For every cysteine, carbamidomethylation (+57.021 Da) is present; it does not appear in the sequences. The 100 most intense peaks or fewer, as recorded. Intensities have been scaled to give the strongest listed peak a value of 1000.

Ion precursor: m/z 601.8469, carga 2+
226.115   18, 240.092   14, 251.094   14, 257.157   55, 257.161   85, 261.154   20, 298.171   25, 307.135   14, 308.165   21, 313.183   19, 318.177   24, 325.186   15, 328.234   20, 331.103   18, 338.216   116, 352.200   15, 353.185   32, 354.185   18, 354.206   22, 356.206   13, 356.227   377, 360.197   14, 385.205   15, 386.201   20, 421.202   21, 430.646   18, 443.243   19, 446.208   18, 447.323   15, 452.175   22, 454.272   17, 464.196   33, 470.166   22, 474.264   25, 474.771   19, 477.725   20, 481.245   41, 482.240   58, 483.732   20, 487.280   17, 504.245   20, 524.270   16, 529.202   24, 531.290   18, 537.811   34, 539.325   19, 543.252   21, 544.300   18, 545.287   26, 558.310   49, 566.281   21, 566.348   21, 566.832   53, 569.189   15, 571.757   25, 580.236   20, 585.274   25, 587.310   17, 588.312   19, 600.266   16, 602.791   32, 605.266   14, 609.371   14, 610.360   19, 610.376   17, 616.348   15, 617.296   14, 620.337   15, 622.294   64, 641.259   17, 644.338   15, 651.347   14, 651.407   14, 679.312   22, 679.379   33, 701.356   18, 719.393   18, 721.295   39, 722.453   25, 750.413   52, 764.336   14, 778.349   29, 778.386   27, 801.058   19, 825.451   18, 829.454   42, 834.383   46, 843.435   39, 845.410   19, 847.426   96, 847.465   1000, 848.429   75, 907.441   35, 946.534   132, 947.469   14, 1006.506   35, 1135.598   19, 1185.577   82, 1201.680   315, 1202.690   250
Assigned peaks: y3 +GGK 261.154, y4 +G 318.177, y5 +Y 481.245, y8 +GVL 750.413, y9 +P 847.465, y10 +V 946.534, y11^2 +K 537.811, b3 +AGK 257.161, b4 +V 356.227, b7 +PGV 609.371, b8 +L 722.453, b4-H2O 338.216, a4 328.234, precursor 1202.690
Possible peptides:
1) AGKVPGVLYGGGK 99%
Share of listed intensity explained: 47% | Source protein: Large ribosomal subunit protein bL25 (rplY, B8GZU9) | Order taken from the database: A1-G2, G6-V7, G11-K13

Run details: Organism(s): Caulobacter vibrioides NA1000. Digest: trypsin. Data were collected on timsTOF Pro.